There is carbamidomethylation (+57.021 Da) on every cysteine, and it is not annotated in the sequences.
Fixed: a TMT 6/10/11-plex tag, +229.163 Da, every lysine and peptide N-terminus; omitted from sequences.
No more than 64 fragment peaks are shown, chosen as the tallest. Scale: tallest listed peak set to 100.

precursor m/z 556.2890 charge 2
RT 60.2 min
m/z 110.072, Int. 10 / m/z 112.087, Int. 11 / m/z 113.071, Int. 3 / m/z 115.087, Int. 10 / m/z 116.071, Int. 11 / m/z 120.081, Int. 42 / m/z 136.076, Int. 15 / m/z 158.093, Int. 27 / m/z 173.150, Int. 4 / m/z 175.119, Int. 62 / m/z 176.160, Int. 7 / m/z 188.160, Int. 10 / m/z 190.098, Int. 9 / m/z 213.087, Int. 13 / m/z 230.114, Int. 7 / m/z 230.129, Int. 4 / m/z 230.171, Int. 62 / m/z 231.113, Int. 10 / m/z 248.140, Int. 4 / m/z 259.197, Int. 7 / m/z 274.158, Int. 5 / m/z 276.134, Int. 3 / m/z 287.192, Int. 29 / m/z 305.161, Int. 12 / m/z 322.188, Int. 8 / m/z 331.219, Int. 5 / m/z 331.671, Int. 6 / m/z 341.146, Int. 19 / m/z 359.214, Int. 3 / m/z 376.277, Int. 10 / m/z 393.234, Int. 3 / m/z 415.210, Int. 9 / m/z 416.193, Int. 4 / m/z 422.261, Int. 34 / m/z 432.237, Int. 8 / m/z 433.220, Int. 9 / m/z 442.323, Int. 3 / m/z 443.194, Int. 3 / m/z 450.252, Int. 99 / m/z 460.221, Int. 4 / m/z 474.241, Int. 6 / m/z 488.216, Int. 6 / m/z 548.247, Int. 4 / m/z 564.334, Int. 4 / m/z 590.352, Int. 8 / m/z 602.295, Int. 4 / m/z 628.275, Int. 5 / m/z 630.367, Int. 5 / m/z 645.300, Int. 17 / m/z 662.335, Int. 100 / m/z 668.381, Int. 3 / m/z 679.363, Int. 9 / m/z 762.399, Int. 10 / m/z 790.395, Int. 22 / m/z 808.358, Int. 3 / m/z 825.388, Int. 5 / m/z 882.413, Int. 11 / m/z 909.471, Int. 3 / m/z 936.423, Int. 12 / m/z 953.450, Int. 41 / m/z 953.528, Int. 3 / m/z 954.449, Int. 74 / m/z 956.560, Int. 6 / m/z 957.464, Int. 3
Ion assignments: y1 +R = 175.119; y2 +F = 322.188; y5++ +PDQ = 331.671; y6 +Y = 825.388; b1 +G = 287.192; b2 +Y = 450.252; b4 +PD = 662.335; b5 +Q = 790.395; y1-NH3 = 158.093; y2-NH3 = 305.161; y3-H2O = 432.237; y3-NH3 = 433.220; y4-NH3 = 548.247; y5-NH3 = 645.300; y6-NH3 = 808.358; a1 = 259.197; a2 = 422.261; a5 = 762.399; internal PD = 213.087; internal QF-CO = 248.140; internal QF = 276.134; internal PDQ = 341.146; internal PDQF = 488.216; R-NH3 immonium = 112.087; F immonium = 120.081; Y immonium = 136.076; cleaved tag = 230.171
Candidates: {"GYPDQFR": "98%"}
Elemental formula: C48[13C]4H75N12[15N]O14
Monoisotopic mass: 1110.5661 Da
Mass error: -2.4 ppm
Matched intensity: 66%
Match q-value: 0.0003
Protein: Glycogen [starch] synthase isoform 2 (GSY2, P27472)
Location: 617-623
Protein's organism: Saccharomyces cerevisiae
Observed mass: 1110.563 Da
Order taken from the database: P3-D4

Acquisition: The sample originates from Saccharomyces cerevisiae. Recorded for this sample: strain: BY4743 (diploid); material: isolated nuclei. The peptides result from digestion with trypsin. MS used: Q Exactive.